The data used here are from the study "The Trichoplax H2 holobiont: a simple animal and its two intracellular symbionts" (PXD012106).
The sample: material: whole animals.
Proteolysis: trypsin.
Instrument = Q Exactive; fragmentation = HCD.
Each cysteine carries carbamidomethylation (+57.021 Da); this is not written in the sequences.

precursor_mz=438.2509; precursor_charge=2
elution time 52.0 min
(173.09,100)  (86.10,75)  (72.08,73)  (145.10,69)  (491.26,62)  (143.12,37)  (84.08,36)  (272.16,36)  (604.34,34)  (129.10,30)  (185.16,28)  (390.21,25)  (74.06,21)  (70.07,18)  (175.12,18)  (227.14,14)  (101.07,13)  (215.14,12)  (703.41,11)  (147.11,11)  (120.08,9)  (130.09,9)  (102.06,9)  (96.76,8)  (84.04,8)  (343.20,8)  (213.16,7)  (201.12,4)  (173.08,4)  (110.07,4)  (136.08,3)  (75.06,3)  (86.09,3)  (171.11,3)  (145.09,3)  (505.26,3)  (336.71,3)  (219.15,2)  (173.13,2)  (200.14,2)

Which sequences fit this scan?
TAVITGASR
Conf.: 99%

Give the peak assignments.
b2 173.09
immonium L/I 86.10
immonium V 72.08
a2 145.10
y5 491.26
internal-AV-CO 143.12
b3 272.16
y6 604.34
internal-VI-CO 185.16
y4 390.21
a1 74.06
y1 175.12
internal-IT 215.14
y7 703.41
y7-H2O 2+ 343.20
internal-VI 213.16
internal-AV 171.11

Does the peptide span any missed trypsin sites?
Missed cleavages: none.

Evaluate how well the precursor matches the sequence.
Against the calculated m/z of 438.2509, the error is 0.0 ppm.

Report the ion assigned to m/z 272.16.
The peak at m/z 272.16 belongs to b3, i.e. the first 3 residues (TAV), charge 1+.

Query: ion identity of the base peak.
m/z 173.09 is assigned as b2, that is, the first 2 residues (TA), charge 1+.